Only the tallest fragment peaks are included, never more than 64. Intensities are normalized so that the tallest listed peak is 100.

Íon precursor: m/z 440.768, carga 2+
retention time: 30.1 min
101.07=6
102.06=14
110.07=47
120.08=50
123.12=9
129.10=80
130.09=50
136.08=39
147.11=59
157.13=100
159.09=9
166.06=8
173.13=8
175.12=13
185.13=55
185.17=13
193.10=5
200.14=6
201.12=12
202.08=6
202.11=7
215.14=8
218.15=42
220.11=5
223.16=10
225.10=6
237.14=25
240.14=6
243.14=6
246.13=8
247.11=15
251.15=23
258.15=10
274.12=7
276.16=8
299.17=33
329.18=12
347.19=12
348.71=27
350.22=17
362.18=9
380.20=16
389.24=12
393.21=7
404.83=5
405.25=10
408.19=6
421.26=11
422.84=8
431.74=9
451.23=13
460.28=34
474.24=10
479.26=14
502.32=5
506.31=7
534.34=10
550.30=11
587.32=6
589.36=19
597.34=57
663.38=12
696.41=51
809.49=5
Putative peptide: ALVHLEAK
Certainty: 99%
Close rivals: n/a
Calculated mass: 879.5178 Da; Matched intensity: 72%
Explained peaks:
- 102.06: imm(E)
- 110.07: imm(H)
- 129.10: y1-H2O
- 130.09: y1-NH3
- 147.11: y1
- 157.13: a2
- 185.13: b2
- 200.14: y2-H2O
- 201.12: y2-NH3
- 215.14: LE-CO internal
- 218.15: y2
- 223.16: HL-CO internal
- 237.14: VH internal
- 243.14: LE internal
- 251.15: HL internal
- 299.17: y5 2+
- 329.18: y3-H2O
- 347.19: y3
- 348.71: y6 2+
- 350.22: LVH internal
- 362.18: HLE-H2O internal
- 380.20: HLE internal
- 405.25: y7 2+
- 421.26: b4
- 451.23: HLEA internal
- 460.28: y4
- 479.26: VHLE internal
- 534.34: b5
- 597.34: y5
- 663.38: b6
- 696.41: y6
- 809.49: y7

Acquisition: Species sampled: Saccharomyces cerevisiae. Sample details: material: mitochondria; genotype: fmp40 deletion; method: Orbitrap Exploris 480, DDA positive mode. Peptides were produced with trypsin as the protease. Fragment ions were generated by HCD.